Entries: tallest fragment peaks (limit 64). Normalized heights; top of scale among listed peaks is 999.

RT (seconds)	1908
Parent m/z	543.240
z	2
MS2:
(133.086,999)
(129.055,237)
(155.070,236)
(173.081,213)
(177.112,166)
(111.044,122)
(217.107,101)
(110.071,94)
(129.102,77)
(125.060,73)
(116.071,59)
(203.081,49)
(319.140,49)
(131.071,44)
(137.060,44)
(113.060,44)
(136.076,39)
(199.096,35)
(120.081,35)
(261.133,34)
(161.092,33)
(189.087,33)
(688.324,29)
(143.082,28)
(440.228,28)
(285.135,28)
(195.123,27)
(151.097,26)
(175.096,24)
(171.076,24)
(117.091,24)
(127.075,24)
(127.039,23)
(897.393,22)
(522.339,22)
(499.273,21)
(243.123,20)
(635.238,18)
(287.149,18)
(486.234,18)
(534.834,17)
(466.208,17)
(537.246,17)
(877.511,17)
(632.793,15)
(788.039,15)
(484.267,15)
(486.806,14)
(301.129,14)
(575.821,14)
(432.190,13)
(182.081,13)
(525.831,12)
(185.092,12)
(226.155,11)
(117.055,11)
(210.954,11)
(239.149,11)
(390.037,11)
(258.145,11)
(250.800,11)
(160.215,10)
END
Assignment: STCEKAFHY
Conf.: 0.90
Modified residues: none
Calculated mass: 1084.4648 Da
Explained intensity: 11%
Backbone bonds with an ion: 5 of 8
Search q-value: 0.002
From protein: Zinc finger protein 624 (ZNF624, Q9P2J8)
Position in protein: 279-287
Observed mass: 1084.465 Da
Stretches of unproven order: S1-T2, C3-K5
Ion assignments: immonium H at 110.071 | immonium F at 120.081 | immonium Y at 136.076 | a2 at 161.092 | b2-H2O at 171.076 | y1 at 182.081 | b2 at 189.087 | y2-H2O at 301.129 | y2 at 319.140 | y3 at 466.208 | y4 at 537.246 | y7 at 897.393

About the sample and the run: Organism of origin: Homo sapiens. Sample details: material: lung tumor tissue; clinical group: non-small cell lung carcinoma; extract: MHC class I immunoprecipitation (W6/32), eluted peptides. Take into account that no protease digestion was applied to these peptides. Spectra were acquired on orbitrap.